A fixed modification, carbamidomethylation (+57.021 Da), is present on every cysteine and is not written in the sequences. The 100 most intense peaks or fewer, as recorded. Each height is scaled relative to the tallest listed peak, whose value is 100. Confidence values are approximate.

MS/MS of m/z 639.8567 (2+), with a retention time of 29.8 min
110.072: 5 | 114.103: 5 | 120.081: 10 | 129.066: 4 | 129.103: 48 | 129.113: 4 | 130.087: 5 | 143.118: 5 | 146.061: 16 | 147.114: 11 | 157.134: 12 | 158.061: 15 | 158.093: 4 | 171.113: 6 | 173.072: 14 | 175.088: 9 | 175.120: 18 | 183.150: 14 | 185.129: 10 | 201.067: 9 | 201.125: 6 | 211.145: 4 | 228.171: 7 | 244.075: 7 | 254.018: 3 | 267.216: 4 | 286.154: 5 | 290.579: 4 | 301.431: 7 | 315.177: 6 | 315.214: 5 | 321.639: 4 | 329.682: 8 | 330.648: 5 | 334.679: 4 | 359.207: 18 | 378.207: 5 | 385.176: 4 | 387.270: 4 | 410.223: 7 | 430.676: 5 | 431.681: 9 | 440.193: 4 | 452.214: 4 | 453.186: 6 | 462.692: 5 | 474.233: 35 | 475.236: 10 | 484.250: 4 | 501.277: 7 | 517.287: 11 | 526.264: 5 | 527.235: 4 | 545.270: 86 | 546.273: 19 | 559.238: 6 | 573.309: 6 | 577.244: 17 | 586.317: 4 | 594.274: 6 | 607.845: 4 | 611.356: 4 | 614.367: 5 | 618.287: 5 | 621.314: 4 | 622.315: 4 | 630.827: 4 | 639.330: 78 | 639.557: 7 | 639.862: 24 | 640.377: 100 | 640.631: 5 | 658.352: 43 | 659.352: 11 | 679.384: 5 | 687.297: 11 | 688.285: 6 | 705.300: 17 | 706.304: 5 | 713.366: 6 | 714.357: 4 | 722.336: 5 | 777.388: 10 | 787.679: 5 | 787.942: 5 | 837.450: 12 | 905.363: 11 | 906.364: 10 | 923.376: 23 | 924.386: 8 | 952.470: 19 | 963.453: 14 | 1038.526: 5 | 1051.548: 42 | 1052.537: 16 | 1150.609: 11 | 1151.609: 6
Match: KVVDSAYEVIR [0.99]
Mods: none
Molecular formula: C57H95N15O18
Theoretical neutral mass: 1277.6980 Da
Mass error: +0.7 ppm
Intensity explained: 15%
Bond coverage: 7 of 10
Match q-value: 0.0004
Species: Danio rerio
Matched peaks: y9 (1051.548), prec^2 (639.862), y8 (952.470), y1 (175.120), y7 (837.450), y10 (1150.609), b2 (228.171), y7-18^2 (410.223), y10 13C (1151.609), y9^2 (526.264), y5 (679.384), y1-17 (158.093), y3 (387.270), b2-17 (211.145), imm R (129.113)

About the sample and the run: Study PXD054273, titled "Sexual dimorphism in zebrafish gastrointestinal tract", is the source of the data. Sample species: Danio rerio. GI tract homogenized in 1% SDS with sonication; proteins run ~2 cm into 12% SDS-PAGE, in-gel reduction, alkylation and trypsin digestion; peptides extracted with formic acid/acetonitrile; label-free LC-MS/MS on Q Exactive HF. Conditions of this sample: material: gastrointestinal tract. Protein cleavage by trypsin. Fragmentation was carried out by HCD, with Q Exactive HF as the instrument.